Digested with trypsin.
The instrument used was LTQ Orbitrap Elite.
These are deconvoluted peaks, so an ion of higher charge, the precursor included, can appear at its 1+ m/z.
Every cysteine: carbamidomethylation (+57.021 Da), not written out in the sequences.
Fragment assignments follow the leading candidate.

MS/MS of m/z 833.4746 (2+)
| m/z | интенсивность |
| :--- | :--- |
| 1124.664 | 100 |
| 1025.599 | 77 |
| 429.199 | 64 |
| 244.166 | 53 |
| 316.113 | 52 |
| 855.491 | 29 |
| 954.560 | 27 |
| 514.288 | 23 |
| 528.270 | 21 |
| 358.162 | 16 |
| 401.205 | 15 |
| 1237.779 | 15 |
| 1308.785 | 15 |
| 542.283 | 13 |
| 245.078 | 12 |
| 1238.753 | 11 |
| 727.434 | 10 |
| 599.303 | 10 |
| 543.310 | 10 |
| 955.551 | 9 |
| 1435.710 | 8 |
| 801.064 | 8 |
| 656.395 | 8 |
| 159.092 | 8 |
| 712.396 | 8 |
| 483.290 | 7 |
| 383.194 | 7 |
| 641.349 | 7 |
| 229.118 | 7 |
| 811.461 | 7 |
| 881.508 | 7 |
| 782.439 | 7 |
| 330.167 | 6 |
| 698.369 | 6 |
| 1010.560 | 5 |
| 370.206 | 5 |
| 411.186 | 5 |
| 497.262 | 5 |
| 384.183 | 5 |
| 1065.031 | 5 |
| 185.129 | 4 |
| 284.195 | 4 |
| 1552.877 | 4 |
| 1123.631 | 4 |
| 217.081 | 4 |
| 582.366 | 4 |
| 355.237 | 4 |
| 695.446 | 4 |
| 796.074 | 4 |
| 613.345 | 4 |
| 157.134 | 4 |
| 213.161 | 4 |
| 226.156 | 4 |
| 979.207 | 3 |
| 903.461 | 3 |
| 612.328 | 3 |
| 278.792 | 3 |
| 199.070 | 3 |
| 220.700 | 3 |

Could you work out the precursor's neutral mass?
With 1.00728 as the proton mass, (m/z − 1.00728) × 2 = 1664.935 Da.

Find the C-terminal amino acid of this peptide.
The residue is lysine (K).

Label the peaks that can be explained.
1124.664 y11+ | 1025.599 y10+ | 429.199 b4+ | 244.166 y2+ | 316.113 internal N(+0.98)EA | 855.491 y8+ | 954.560 y9+ | 514.288 a5+ | 358.162 b3+ | 401.205 a4+ | 1308.785 y13+ | 542.283 b5+ | 245.078 internal N(+0.98)E | 727.434 y7+ | 543.310 y5+ | 656.395 y6+ | 712.396 b7+ | 641.349 b6+ | 229.118 b2+ | 811.461 b8+ | 330.167 a3+ | 1010.560 b10+ | 370.206 internal AVQA | 411.186 b4-H2O+ | 185.129 internal AI | 284.195 internal AIV | 1552.877 y15+ | 1123.631 b11+ | 217.081 internal N(+0.98)E-CO | 157.134 internal AI-CO | 213.161 internal IV | 226.156 y2-H2O+

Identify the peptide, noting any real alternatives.
1. IN(+0.98)EAIVAVQAIIADPK | high, 99%

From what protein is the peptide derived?
RNA transcription, translation and transport factor protein (RTRAF, Q9Y224), residues 219 to 234.